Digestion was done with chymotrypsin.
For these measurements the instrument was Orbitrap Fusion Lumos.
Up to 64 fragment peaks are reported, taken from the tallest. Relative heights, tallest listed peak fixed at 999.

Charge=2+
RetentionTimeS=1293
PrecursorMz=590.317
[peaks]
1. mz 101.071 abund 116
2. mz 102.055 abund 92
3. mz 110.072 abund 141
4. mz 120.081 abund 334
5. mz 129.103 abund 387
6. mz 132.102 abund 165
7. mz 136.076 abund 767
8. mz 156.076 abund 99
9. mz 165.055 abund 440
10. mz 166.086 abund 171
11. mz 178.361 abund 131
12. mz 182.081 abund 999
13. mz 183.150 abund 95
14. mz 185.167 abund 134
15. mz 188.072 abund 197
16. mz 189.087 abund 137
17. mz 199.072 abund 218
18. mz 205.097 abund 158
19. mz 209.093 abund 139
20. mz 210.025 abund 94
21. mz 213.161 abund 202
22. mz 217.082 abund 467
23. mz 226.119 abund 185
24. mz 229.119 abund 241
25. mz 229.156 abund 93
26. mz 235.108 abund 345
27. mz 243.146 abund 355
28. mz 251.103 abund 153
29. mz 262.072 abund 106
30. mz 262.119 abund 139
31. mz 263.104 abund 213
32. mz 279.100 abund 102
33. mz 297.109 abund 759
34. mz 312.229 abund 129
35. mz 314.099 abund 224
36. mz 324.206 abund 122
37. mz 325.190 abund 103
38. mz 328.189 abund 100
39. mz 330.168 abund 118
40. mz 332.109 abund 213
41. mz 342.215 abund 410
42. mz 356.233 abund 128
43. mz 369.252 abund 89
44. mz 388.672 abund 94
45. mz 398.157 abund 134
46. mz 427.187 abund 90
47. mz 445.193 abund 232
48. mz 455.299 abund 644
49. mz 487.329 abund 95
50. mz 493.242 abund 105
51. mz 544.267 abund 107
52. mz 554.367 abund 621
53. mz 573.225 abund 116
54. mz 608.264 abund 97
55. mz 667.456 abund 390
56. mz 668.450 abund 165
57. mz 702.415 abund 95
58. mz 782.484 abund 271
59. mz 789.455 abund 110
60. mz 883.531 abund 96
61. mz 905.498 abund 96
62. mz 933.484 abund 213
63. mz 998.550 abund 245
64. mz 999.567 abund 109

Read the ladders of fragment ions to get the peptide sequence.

With m/z 590.317 and charge 2+, the precursor has a neutral mass of 1178.619 Da.

y fragments, read from the C-terminus, starting with one water and one proton (19.018):
y1 182.081: +163.063 = Y
y2 297.109: +115.028 = D
y3 398.157: +101.048 = T
Beyond the last y ion, up to the whole peptide (MH+): 781.47 = a stretch that the mass alone does not identify

b ladder, read from the N-terminal end, beginning with a proton (1.007):
b2 243.146: +242.139 = a gap that may be E + L/I, or K + N (this step gives no order)
b3 342.215: +99.069 = V
b4 455.299: +113.084 = L/I
b5 554.367: +99.068 = V
b6 667.456: +113.089 = L/I
b7 782.484: +115.028 = D
b8 883.531: +101.047 = T
b9 998.550: +115.019 = D
From the final b ion to the whole peptide (MH+ minus water): 163.07 = Y

Together the steps give [242.139 Da]VLVLDTDY, with each open stretch written as its mass. L is written for L/I.

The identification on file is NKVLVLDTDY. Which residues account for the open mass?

242.139 = NK (calculated 242.138)
The whole peptide comes to 1178.618 Da, against 1178.619 measured.

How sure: firm, 99%
Assigned peaks: 136.08 is imm. Y, 182.08 is y1, 185.17 is int(VL-CO), 189.09 is int(DT-CO), 199.07 is int(DT-H2O), 213.16 is int(VL), 217.08 is int(DT), 226.12 is b2-NH3, 229.12 is int(LD), 243.15 is b2, 279.10 is y2-H2O, 297.11 is y2, 312.23 is int(VLV), 314.10 is int(DTD-H2O), 324.21 is b3-H2O, 325.19 is b3-NH3, 328.19 is int(VLD), 330.17 is int(LDT), 332.11 is int(DTD), 342.22 is b3, 398.16 is y3, 445.19 is int(LDTD), 455.30 is b4, 554.37 is b5, 608.26 is y5-H2O, 667.46 is b6, 782.48 is b7, 883.53 is b8, 998.55 is b9